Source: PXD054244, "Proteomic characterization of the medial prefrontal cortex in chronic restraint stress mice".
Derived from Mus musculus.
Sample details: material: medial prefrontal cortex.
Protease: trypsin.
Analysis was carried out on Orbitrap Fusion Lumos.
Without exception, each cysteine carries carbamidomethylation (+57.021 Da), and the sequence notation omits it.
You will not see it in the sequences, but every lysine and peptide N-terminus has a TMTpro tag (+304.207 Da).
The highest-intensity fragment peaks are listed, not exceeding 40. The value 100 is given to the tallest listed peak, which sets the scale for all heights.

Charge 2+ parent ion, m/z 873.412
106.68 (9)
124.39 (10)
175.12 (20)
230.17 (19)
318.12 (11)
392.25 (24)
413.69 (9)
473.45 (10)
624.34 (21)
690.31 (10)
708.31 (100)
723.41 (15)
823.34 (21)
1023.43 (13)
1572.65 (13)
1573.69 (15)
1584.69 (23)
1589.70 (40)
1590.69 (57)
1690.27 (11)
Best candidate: SMTVAEDQSASCR (very strong, 99%)
Theoretical neutral mass: 1744.8045 Da; Intensity explained: 52%; Observed mass: 1744.809 Da
Assigned peaks: y1 175.12, y2-17 318.12, b1 392.25, b3 624.34, y6-18 690.31, y6 708.31, b4 723.41, y7 823.34, y9 1023.43